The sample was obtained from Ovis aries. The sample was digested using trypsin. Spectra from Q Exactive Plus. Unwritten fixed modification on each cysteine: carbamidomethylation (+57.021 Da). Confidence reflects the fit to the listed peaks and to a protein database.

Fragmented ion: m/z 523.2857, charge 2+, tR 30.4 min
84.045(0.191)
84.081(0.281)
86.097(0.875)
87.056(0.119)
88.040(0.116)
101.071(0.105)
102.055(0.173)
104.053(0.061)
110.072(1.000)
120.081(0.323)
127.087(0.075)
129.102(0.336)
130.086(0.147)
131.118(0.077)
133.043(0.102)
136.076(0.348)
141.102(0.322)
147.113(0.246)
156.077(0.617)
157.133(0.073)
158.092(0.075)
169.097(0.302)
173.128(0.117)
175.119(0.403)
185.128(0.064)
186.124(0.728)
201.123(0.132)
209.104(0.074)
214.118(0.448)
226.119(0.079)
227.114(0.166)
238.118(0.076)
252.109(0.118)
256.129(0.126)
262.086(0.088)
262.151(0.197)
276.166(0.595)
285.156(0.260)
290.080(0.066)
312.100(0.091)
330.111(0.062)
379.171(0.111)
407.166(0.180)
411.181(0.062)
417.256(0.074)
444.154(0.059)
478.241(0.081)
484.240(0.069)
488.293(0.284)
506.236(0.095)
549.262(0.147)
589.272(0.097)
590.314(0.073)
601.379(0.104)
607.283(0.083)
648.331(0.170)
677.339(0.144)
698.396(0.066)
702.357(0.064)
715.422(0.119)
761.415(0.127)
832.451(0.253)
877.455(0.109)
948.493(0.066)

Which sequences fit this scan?
NVALVTGDTR
Conf.: confident
Other candidates: none found

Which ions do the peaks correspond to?
imm(L/I) = 86.097, a_1 = 87.056, imm(D) = 88.040, y_1-NH3 = 158.092, y_1 = 175.119, a_2 = 186.124, b_2 = 214.118, y_2 = 276.166, b_3 = 285.156, y_5 = 549.262, y_6 = 648.331, y_7 = 761.415, y_8 = 832.451

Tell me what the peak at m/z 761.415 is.
m/z 761.415 = y_7; the last 7 residues (LVTGDTR), charge 1+.

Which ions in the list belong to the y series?
y1, y2, y5, y6, y7 and y8.